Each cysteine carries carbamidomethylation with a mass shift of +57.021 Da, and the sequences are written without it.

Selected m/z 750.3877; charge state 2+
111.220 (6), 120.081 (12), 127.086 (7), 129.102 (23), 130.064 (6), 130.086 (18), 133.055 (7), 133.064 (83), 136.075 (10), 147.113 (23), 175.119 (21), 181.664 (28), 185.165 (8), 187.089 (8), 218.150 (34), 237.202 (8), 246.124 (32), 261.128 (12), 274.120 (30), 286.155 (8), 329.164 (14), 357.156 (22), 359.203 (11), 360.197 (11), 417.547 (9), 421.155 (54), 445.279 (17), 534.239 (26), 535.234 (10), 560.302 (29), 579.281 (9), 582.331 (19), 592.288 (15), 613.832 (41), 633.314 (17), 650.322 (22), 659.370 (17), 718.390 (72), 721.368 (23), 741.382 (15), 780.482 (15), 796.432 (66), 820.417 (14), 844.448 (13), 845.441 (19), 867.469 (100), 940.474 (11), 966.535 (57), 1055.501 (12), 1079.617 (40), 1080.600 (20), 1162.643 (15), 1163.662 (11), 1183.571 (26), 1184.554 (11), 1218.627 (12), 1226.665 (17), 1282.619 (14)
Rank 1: SWM[+15.9949]LVAHVDQVAK
Probability correct: 99%
PTMs: oxidation on M3
Monoisotopic mass: 1498.7602 Da
Error: +0.4 ppm
Explained intensity: 66%
Bonds covered: 11 of 12
Protein match: Possible dioxygenase (Rv3161c, O53311)
Species: Mycobacterium tuberculosis
Fragment annotation: 867.469: y8, 718.390: precursor-CH4SO++, 796.432: y7, 966.535: y9, 421.155: b3, 613.832: y11++, 1079.617: y10, 218.150: y2, 246.124: a2, 274.120: b2, 560.302: y5, 534.239: b4, 1183.571: b10, 129.102: y1-H2O, 147.113: y1, 357.156: b3-CH4SO, 130.086: y1-NH3, 659.370: y6, 1226.665: y11, 445.279: y4, 633.314: b5, 592.288: b10++, 741.382: precursor-H2O++, 1282.619: b11, 1218.627: b11-CH4SO, 1055.501: b9, 261.128: internal M[+15.9949]L, 940.474: b8, 360.197: internal M[+15.9949]LV

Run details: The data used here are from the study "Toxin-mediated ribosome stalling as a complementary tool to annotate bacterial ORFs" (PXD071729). Organism: Mycobacterium tuberculosis H37Rv. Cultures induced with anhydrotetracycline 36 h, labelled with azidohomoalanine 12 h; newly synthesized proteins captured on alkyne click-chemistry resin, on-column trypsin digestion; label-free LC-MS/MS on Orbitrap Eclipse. Proteolysis was carried out with trypsin. The instrument used was Orbitrap Eclipse.